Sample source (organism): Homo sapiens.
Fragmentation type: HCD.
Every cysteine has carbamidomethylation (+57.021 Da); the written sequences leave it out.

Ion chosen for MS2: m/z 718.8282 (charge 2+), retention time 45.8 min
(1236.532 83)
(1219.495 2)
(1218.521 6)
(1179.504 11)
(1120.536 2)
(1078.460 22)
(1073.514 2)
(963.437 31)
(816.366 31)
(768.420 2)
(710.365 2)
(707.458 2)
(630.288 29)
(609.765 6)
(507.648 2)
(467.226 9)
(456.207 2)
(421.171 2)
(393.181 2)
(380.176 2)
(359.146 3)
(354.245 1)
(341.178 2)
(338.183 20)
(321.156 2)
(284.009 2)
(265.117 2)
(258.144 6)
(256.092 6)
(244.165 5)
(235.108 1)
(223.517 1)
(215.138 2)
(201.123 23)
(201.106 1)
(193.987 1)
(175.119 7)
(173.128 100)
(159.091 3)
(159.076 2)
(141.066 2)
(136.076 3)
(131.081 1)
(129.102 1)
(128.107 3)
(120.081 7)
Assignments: a2+ (173.128) | y9+ (1236.532) | y6+ (963.437) | y5+ (816.366) | y4+ (630.288) | b2+ (201.123) | y7+ (1078.460) | y2+ (338.183) | y8+ (1179.504) | y3+ (467.226) | y1+ (175.119) | imm(F) (120.081) | b3+ (258.144) | y9-H2O++ (609.765) | y9-H2O+ (1218.521) | imm(W) (159.091) | imm(Y) (136.076) | int GTDF (421.171) | b4-H2O+ (341.178) | y9-NH3+ (1219.495) | int GT (159.076) | y2-NH3+ (321.156) | b5-H2O+ (456.207) | int GT-H2O (141.066) | int GT-CO (131.081)
First choice: SIGTDFWYEYR
Conf.: 0.99
Modifications: none | Elemental formula: C68H89N15O20 | Calculated mass: 1435.6408 Da | Matched intensity: 90% | Measured neutral mass: 1435.642 Da | Order not fixed by the main ion series: S1-I2